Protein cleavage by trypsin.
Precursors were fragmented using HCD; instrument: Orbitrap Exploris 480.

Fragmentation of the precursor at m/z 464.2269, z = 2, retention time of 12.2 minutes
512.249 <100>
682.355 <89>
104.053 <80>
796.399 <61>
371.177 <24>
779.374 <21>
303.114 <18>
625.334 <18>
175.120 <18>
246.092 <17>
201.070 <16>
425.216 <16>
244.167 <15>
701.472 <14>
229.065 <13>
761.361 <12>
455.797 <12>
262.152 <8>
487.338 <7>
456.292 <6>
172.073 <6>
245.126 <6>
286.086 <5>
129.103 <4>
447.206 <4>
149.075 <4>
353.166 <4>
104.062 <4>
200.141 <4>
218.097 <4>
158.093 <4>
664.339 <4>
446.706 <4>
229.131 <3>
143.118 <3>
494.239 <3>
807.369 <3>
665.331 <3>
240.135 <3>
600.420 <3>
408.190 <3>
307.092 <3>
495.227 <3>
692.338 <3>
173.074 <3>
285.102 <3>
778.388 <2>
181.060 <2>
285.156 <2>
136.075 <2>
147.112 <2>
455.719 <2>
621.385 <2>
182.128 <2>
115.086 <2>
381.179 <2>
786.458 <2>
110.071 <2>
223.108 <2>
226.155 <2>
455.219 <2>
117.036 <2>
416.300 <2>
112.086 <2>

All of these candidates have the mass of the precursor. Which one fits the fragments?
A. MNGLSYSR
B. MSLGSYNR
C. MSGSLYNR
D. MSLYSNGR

A, MNGLSYSR. The counts of b and y ions that match are 9 for A, 2 for B, 2 for C and 3 for D.

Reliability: 0.99
Assigned peaks:
104.053,imm. M
112.086,imm. R-NH3
136.075,imm. Y
158.093,y1-NH3
172.073,internal NG
175.120,y1
218.097,a2
229.065,b2-NH3
245.126,y2-NH3
246.092,b2
262.152,y2
285.102,b3-H2O
285.156,internal NGL
286.086,b3-NH3
303.114,b3
408.190,y3-NH3
425.216,y3
455.219,precursor-H2O²⁺
494.239,y4-H2O
495.227,y4-NH3
512.249,y4
625.334,y5
664.339,y6-H2O
665.331,y6-NH3
682.355,y6
778.388,y7-H2O
779.374,y7-NH3
796.399,y7
Probable co-eluting peptide: QVTLAIKR [z=2] - y3 416.300, y4 487.338, y5 600.420, y6 701.472